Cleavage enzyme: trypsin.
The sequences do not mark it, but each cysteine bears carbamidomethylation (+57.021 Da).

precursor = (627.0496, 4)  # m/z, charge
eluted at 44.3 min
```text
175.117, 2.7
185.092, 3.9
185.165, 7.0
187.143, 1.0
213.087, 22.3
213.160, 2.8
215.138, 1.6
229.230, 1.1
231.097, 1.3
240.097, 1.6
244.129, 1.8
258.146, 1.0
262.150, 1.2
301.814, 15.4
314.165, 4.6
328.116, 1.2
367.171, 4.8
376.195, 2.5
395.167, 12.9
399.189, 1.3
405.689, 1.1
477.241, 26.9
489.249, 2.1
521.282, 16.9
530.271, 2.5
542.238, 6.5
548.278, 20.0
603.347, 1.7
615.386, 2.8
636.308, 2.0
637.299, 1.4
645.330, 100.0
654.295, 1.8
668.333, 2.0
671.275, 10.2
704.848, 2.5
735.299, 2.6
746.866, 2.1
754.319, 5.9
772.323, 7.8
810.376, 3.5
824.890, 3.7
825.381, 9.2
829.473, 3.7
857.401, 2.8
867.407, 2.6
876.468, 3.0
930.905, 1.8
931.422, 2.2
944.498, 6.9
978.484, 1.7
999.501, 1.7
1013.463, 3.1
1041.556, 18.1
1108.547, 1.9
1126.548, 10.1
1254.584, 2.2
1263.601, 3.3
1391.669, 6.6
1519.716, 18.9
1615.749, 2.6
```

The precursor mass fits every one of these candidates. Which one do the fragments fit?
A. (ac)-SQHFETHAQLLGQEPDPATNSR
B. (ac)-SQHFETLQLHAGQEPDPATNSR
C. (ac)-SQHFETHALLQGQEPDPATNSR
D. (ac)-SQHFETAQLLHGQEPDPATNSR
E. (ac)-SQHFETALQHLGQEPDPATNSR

Candidate B. Count the b and y ions that match: 14 for A, 18 for B, 14 for C, 14 for D and 14 for E.

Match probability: 99%
Fragment annotation:
175.12: y1
262.15: y2
376.20: y3
477.24: y4
548.28: y5
645.33: y6
857.40: y8
746.87: y14²⁺
395.17: b3
542.24: b4
671.28: b5
772.32: b6
1013.46: b8
1126.55: b9
1263.60: b10
1391.67: b12
1519.72: b13
824.89: b14²⁺
530.27: y5-H2O
314.17: y6-H2O²⁺
240.10: b2-H2O
754.32: b6-H2O
867.41: b7-H2O
1108.55: b9-H2O
367.17: a3
185.09: int(PD-CO)
187.14: int(TL-CO)
213.09: int(PD)
215.14: int(TL)
231.10: int(ET)